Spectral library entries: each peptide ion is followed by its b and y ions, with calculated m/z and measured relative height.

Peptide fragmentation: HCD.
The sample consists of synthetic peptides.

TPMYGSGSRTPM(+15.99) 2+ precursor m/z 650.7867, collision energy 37
166.053;73 "y1"|199.108;732 "b2"|263.106;329 "y2"|
330.148;354 "b3"|364.154;61 "y3"|469.213;12 "b9++"|
493.212;73 "b4"|520.255;37 "y4"|550.233;12 "b5"|
568.264;37 "b11++"|607.287;61 "y5"|664.308;207 "y6"|
751.340;256 "y7"|808.362;1000 "y8"|937.420;37 "b9"|
971.425;792 "y9"|1038.467;622 "b10"|1102.466;317 "y10"|
1135.520;49 "b11"|1199.518;12 "y11"

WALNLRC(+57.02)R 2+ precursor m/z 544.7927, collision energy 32
175.119;750 "y1"|258.124;1000 "b2"|335.150;250 "y2"|
359.693;125 "y5++"|416.235;375 "y6++"|451.753;375 "y7++"|
718.378;125 "y5"|754.436;125 "b6"|831.462;125 "y6"

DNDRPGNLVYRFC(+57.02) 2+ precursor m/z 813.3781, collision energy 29
179.048;160 "y1"|230.077;50 "b2"|326.117;110 "y2"|
345.104;20 "b3"|441.707;20 "b8++"|482.218;30 "y3"|
491.241;20 "b9++"|501.205;150 "b4"|563.279;50 "y9++"|
641.330;700 "y10++"|645.281;50 "y4"|650.823;240 "b11++"|
698.843;40 "y11++"|724.357;120 "b12++"|744.350;50 "y5"|
755.865;1000 "y12++"|769.322;30 "b7"|857.434;30 "y6"|
882.406;40 "b8"|971.477;20 "y7"|981.475;90 "b9"|
1028.498;20 "y8"|1125.551;260 "y9"|1144.538;40 "b10"

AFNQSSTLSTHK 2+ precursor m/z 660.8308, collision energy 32
147.113;160 "y1"|219.113;390 "b2"|284.172;230 "y2"|
333.156;190 "b3"|385.219;150 "y3"|430.727;20 "y8++"|
461.214;60 "b4"|472.251;320 "y4"|494.757;60 "y9++"|
548.246;70 "b5"|551.778;250 "y10++"|585.336;150 "y5"|
625.312;80 "y11++"|686.383;200 "y6"|773.415;470 "y7"|
860.447;1000 "y8"|988.506;230 "y9"|1102.549;380 "y10"|
1174.549;20 "b11"

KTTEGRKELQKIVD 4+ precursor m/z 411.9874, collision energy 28
134.045;562 "y1"|233.113;112 "y2"|358.221;22 "y6++"|
395.903;416 "y10+++"|471.612;112 "b12+++"|472.600;225 "y12+++"|
474.292;56 "y4"|504.635;202 "b13+++"|506.283;1000 "y13+++"|
586.325;67 "b10++"|593.351;90 "y10++"|602.351;34 "y5"|
650.373;146 "b11++"|657.872;214 "y11++"|706.915;34 "b12++"|
708.396;90 "y12++"

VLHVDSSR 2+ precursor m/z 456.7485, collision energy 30
175.119;50 "y1"|213.160;30 "b2"|282.143;10 "y5++"|
349.183;130 "y3"|350.219;140 "b3"|350.672;1000 "y6++"|
407.214;170 "y7++"|449.287;10 "b4"|464.210;230 "y4"|
563.278;380 "y5"|700.337;280 "y6"|813.421;20 "y7"